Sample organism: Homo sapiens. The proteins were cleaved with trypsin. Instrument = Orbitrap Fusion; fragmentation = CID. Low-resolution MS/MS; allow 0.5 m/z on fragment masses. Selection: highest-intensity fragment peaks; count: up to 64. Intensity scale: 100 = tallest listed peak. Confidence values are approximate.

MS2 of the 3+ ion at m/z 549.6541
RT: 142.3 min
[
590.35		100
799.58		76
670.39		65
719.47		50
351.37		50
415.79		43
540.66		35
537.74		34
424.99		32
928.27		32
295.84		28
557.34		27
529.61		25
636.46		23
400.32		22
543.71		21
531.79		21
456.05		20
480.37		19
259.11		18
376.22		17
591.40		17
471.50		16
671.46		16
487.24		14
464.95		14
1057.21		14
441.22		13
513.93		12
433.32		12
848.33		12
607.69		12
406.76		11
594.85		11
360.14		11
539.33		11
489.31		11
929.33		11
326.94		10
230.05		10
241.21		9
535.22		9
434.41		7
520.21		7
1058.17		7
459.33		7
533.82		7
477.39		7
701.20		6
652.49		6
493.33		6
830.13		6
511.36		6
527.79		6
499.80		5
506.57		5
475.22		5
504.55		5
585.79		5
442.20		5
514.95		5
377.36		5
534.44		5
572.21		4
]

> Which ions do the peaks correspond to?
y1 +K(tmt) at 376.22, y2 +L at 489.31, y4 +ET at 719.47, y8++ at 594.85, b2 +(tmt)-TQ at 459.33, b6 at 928.27, b6++ at 464.95, b9++ +ETL at 636.46, y8-H2O++ at 585.79, b2-H2O at 441.22, y3++ or b3++ at 295.84, y4++ or b4++ at 360.14, y7++ or b7++ at 529.61, y3 or b3 at 590.35, precursor-H2O+++ at 543.71, y1 M+1 at 377.36, b6 M+1 at 929.33

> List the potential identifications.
{"(tmt)-TQMQPLETLK(tmt)": "98%"}